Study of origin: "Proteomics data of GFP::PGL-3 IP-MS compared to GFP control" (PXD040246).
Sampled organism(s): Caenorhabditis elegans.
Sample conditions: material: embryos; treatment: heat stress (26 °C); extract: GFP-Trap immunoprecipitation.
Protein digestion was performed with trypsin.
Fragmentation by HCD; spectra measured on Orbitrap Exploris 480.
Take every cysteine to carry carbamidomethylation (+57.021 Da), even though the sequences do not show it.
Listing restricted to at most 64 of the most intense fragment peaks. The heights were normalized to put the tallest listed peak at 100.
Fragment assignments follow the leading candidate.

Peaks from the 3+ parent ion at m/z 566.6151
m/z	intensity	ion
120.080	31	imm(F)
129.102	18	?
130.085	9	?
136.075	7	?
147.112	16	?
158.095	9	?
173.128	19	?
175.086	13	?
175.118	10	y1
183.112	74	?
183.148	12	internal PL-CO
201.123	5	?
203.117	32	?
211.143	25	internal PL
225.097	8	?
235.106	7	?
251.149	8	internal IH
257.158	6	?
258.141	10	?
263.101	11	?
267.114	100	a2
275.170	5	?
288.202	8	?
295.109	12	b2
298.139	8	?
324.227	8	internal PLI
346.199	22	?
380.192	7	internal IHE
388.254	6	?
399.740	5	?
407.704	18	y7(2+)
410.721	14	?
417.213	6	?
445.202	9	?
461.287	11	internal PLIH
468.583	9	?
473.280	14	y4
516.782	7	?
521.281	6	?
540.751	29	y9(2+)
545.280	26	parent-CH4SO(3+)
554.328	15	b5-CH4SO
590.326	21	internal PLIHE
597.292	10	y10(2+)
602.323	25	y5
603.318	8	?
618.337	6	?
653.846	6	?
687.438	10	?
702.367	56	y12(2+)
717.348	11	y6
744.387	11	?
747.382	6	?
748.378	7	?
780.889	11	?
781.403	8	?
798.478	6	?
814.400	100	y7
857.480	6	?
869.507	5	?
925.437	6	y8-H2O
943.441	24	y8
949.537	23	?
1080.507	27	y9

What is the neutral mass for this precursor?
It comes to 1696.823 Da, via (m/z − 1.00728) × 3.

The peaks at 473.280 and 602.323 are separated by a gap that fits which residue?
Delta = 129.043; match: glutamate (E) (residue mass 129.043).

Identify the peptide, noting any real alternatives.
  M[Oxidation]FPLIHEPDEGLQR - 0.99

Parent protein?
Conserved oligomeric Golgi complex subunit 4 (cogc-4, Q95XZ0), residues 231 to 244.

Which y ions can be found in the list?
y1, y4, y5, y6, y7, y8, y9, y10 and y12.

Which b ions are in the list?
b2.